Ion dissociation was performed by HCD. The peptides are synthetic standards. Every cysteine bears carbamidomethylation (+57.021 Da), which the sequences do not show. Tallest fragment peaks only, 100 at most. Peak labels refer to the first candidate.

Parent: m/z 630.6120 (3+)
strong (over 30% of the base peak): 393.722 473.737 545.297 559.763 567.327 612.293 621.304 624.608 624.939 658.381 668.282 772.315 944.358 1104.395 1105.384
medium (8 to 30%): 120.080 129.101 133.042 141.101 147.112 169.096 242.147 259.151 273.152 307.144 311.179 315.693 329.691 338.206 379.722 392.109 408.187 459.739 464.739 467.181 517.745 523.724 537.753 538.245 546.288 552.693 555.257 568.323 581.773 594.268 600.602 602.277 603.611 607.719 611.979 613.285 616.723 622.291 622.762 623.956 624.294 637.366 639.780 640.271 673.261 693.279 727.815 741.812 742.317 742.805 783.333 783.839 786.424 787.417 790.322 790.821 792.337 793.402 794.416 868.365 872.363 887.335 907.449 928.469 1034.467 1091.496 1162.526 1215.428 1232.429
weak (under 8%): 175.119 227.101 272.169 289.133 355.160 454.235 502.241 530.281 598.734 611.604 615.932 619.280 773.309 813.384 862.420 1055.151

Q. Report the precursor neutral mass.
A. With 1.00728 as the proton mass, (m/z − 1.00728) × 3 = 1888.814 Da.

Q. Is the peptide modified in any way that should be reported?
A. No modification to report.

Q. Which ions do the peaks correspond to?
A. 147.112 (y(1)), 307.144 (y(2)), 408.187 (y(3)), 555.257 (y(4)), 612.293 (y(5)), 772.315 (y(6)), 887.335 (y(7)), 944.358 (y(8)), 1104.395 (y(9)), 552.693 (y(9)^2+), 1232.429 (y(10)), 616.723 (y(10)^2+), 673.261 (y(11)^2+), 790.322 (y(13)^2+), 868.365 (y(14)^2+), 611.604 (y(15)^3+), 311.179 (b(3)), 545.297 (b(5)), 273.152 (b(5)^2+), 658.381 (b(6)), 329.691 (b(6)^2+), 786.424 (b(7)), 393.722 (b(7)^2+), 473.737 (b(8)^2+), 502.241 (b(9)^2+), 559.763 (b(10)^2+), 639.780 (b(11)^2+), 668.282 (b(12)^2+), 741.812 (b(13)^2+), 792.337 (b(14)^2+), 872.363 (b(15)^2+), 129.101 (y(1)-H2O), 289.133 (y(2)-H2O), 594.268 (y(5)-H2O), 1215.428 (y(10)-NH3), 607.719 (y(10)-H2O^2+), 928.469 (b(8)-H2O), 464.739 (b(8)-H2O^2+), 783.333 (b(14)-H2O^2+), 783.839 (b(14)-NH3^2+), 624.608 (precursor-H2O^3+), 624.939 (precursor-NH3^3+), 242.147 (internal LQ), 120.080 (imm. F), 133.042 (imm. C(cam)), 742.317 (b(13)^2+ iso1), 790.821 (y(13)^2+ iso1)

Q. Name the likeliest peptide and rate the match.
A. GPRPHLQCGDCGFTCK
Assignment confidence: 0.99
Alternative assignments: none